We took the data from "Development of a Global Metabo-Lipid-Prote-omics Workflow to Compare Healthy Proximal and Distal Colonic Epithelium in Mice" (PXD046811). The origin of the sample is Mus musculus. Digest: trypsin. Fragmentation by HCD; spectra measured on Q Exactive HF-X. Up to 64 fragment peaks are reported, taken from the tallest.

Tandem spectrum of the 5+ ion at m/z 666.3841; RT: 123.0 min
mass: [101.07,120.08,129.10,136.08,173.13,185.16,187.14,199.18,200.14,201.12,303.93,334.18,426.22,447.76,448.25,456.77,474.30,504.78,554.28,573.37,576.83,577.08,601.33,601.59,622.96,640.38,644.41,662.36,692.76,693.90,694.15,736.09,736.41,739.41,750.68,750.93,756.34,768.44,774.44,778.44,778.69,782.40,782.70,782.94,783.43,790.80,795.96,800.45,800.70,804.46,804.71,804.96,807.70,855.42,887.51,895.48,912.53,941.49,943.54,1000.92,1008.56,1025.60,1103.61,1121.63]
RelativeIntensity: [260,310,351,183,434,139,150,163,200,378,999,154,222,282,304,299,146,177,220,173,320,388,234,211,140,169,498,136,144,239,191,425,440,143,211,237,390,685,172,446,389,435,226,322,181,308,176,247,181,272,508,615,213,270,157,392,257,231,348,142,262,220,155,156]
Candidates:
  LSQNLISRIPPGVFSKLENLLLLDLQHNR: 0.90
Calculated mass: 3326.8827 Da
Intensity explained: 38%
Species: Mus musculus
Peak labels:
768.44 y20(3+)
736.41 b20(3+)
782.40 y6
173.13 a2
736.09 y19(3+)
895.48 y7
201.12 b2
120.08 immonium F
448.25 b8-17(2+)
456.77 b8(2+)
447.76 b8-18(2+)
1008.56 y8
101.07 immonium Q
912.53 b8
426.22 y3
554.28 y4
1025.60 b9
504.78 y8(2+)
795.96 y13(2+)
1121.63 y9
1103.61 y19(2+)
334.18 y5(2+)
739.41 y12(2+)